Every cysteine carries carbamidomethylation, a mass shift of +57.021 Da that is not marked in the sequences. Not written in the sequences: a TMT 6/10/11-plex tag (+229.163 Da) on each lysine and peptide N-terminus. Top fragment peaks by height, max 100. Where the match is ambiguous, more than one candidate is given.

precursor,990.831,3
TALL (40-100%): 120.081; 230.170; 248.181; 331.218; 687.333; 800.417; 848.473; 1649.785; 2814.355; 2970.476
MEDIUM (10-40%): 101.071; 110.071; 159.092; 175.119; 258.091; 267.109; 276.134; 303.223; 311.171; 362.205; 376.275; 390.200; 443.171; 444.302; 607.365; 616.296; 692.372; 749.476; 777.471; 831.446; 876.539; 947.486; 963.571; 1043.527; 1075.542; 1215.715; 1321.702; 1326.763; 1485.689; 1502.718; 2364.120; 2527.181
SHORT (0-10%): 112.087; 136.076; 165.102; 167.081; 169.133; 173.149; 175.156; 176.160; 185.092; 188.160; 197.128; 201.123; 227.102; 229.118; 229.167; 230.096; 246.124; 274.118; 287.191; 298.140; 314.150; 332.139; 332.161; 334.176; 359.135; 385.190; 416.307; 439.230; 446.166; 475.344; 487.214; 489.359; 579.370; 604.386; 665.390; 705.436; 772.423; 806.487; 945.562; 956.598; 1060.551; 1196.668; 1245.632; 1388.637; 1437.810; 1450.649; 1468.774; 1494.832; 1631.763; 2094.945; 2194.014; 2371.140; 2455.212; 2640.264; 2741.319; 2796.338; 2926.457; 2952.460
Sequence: TLYGIVSWGDFPCGQPDRPGVYTR
Chance of being right: 0.99
Mods: only the fixed ones
Calculated mass: 2969.4697 Da
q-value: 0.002
Organism: Homo sapiens
Labelled peaks: 175.12 [y1], 439.23 [y3], 692.37 [y6], 848.47 [y7], 1060.55 [y9], 1245.63 [y11], 1502.72 [y13], 1649.79 [y14], 2094.95 [y18], 2194.01 [y19], 2364.12 [y21], 2527.18 [y22], 2640.26 [y23], 331.22 [b1], 444.30 [b2], 607.37 [b3], 777.47 [b5], 876.54 [b6], 963.57 [b7], 1321.70 [b10], 1468.77 [b11], 831.45 [y7-NH3], 1043.53 [y9-NH3], 1388.64 [y12-NH3], 1485.69 [y13-NH3], 1631.76 [y14-H2O], 945.56 [b7-H2O], 303.22 [a1], 416.31 [a2], 579.37 [a3], 749.48 [a5], 2970.48 [prec], 230.10 [internal PC-CO], 246.12 [internal SW-CO], 258.09 [internal PC], 274.12 [internal SW], 334.18 [internal LYG], 359.14 [internal WGD], 443.17 [internal PCGQ], 446.17 [internal SWGD], 101.07 [imm(Q)], 112.09 [imm(R-NH3)], 120.08 [imm(F)], 136.08 [imm(Y)], 159.09 [imm(W)], 230.17 [whole tag]

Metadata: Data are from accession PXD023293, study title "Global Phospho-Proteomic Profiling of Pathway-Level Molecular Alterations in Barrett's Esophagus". The analysed material came from Homo sapiens. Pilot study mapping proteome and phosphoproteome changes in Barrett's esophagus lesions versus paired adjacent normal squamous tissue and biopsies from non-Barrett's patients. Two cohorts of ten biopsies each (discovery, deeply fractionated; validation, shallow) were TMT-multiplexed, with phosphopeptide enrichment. The digest was prepared with trypsin. The measurements were made on Q Exactive HF-X. Peaks come from MaxQuant's processed lists, in which most multiply charged fragments are given as 1+.